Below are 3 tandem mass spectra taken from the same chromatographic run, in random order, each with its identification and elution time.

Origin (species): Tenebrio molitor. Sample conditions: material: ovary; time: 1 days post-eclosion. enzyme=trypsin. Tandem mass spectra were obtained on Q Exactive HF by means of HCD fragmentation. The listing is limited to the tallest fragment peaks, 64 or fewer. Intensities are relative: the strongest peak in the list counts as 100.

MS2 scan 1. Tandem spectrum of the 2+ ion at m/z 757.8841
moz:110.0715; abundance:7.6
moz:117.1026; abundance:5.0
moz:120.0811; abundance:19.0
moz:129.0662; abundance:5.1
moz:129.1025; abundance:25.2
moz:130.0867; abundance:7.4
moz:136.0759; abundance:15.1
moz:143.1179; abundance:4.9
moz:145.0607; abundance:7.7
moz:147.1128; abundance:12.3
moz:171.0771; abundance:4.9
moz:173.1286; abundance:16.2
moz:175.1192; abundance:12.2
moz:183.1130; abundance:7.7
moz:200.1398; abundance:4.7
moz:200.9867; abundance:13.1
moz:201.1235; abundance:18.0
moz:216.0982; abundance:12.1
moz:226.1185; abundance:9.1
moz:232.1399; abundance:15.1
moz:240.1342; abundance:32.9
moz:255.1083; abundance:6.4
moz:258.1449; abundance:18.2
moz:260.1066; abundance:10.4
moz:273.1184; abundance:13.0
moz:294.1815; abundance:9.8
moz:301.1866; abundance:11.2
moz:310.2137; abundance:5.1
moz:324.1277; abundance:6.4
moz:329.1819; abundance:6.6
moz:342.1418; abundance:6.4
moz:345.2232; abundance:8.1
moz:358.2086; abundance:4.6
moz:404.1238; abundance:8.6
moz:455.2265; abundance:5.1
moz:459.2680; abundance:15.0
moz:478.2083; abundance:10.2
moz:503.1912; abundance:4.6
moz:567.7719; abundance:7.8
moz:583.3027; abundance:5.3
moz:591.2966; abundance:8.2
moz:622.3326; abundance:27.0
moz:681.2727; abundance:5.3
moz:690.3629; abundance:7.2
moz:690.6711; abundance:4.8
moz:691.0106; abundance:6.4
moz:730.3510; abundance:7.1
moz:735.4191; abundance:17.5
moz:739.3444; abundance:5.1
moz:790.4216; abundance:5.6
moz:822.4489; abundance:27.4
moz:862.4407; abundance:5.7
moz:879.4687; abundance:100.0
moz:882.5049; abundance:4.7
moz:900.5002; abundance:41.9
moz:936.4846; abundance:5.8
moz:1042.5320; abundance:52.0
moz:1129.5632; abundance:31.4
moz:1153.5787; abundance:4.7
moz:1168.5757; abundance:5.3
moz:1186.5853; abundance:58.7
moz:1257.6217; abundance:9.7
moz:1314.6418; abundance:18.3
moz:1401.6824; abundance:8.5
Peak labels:
y8: 879.4687
y11: 1186.5853
y9: 1042.5320
b3-H2O: 240.1342
y10: 1129.5632
y7: 822.4489
y5: 622.3326
y13: 1314.6418
b3: 258.1449
b2: 201.1235
y6: 735.4191
a2: 173.1286
y2: 232.1399
immonium Y: 136.0759
y4: 459.2680
int SGAG: 273.1184
y1: 175.1192
int SGA: 216.0982
a4: 301.1866
y12: 1257.6217
y14: 1401.6824
y3: 345.2232
int SG: 145.0607
b2-H2O: 183.1130
b4: 329.1819
y8-NH3: 862.4407
y11-H2O: 1168.5757
b6-H2O: 455.2265
int GA: 129.0662
Peptide call: LSGAGSYGSLYNLGR (99%)
Eluted at 81.0 min

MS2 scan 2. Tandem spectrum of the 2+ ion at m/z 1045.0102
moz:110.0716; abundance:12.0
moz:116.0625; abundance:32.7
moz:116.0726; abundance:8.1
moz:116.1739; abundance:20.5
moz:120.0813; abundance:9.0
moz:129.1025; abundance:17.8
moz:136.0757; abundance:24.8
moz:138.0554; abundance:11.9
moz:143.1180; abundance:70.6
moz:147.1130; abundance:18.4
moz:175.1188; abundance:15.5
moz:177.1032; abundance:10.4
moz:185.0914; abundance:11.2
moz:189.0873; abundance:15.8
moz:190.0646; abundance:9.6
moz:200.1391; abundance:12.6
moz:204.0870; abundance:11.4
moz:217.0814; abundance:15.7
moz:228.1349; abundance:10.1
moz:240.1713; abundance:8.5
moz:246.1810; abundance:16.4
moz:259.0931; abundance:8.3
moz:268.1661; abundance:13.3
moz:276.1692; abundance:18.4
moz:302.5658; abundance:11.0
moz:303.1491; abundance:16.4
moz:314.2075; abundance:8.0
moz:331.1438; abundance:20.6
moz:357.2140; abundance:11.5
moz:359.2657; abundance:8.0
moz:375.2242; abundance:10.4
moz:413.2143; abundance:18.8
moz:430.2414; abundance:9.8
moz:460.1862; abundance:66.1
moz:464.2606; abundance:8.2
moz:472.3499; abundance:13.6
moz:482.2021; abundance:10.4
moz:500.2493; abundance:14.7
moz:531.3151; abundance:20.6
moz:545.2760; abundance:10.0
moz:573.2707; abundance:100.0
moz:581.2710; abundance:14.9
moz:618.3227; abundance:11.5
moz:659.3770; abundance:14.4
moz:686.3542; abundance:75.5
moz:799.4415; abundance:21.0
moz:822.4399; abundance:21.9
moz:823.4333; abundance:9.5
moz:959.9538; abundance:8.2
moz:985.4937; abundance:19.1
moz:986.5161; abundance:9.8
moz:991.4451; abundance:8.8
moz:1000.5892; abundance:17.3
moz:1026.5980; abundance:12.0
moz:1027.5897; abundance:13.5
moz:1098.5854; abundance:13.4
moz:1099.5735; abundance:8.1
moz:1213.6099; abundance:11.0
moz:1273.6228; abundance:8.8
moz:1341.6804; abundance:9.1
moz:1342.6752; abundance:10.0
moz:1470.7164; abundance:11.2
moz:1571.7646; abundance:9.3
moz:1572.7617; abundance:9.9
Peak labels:
a1: 143.1180
immonium Y: 136.0757
y7: 822.4399
y5: 531.3151
y8: 985.4937
y1: 147.1130
y1-H2O: 129.1025
y2: 246.1810
b4-H2O: 500.2493
y6: 659.3770
y9: 1098.5854
b2: 268.1661
y3-H2O: 357.2140
y12: 1470.7164
y10: 1213.6099
y3: 375.2242
y11 isotope: 1342.6752
y13 isotope: 1572.7617
y13: 1571.7646
y11: 1341.6804
b8: 991.4451
a2: 240.1713
y16^2+: 959.9538
Peptide call: [Carbamidomethyl]-LPSYTEQDLYYQGVEVK (85%)
Eluted at 97.0 min

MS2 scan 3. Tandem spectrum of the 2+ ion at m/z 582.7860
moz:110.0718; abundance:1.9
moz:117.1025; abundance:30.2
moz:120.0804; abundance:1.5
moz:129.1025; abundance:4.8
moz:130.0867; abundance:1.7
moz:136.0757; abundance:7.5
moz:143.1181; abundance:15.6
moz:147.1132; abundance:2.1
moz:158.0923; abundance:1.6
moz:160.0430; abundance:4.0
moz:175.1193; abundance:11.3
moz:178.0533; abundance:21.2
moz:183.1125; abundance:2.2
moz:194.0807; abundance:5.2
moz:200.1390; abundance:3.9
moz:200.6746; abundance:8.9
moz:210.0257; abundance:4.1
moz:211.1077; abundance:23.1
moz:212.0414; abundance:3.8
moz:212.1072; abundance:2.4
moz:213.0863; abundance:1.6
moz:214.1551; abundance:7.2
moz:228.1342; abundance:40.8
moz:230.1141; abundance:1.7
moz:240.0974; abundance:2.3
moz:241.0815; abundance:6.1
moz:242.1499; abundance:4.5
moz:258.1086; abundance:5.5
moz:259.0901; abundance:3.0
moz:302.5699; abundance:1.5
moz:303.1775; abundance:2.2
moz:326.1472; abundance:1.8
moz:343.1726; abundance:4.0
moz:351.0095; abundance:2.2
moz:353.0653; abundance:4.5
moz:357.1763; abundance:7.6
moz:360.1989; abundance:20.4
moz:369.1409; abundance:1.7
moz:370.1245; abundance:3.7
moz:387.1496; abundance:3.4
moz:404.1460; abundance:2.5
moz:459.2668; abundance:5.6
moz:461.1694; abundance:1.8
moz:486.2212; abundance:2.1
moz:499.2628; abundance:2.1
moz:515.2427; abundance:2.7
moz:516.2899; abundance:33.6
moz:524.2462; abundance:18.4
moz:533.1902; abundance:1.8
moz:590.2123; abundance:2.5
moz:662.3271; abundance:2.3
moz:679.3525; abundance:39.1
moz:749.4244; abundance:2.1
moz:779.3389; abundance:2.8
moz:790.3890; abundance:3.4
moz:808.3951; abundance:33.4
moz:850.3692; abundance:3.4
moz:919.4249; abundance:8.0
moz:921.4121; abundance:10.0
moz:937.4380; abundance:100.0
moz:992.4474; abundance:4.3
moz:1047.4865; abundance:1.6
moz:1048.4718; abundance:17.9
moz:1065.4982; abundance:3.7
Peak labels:
y8: 937.4380
b2: 228.1342
y6: 679.3525
y5: 516.2899
y7: 808.3951
b2-NH3: 211.1077
y3: 360.1989
y9-H2O^2+: 524.2462
y9-NH3: 1048.4718
y1: 175.1193
y8-H2O: 919.4249
b3: 357.1763
immonium Y: 136.0757
int EE-H2O: 241.0815
y4: 459.2668
int QE: 258.1086
y3-NH3: 343.1726
a2: 200.1390
y9: 1065.4982
y7-H2O: 790.3890
int QEE: 387.1496
int EE: 259.0901
y6-NH3: 662.3271
int QE-H2O: 240.0974
y2: 303.1775
b4: 486.2212
y5-NH3: 499.2628
int QE-CO: 230.1141
int QEE-H2O: 369.1409
y1-NH3: 158.0923
y9-H2O: 1047.4865
Peptide call: VQEEYGVGQR (99%)
Eluted at 25.0 min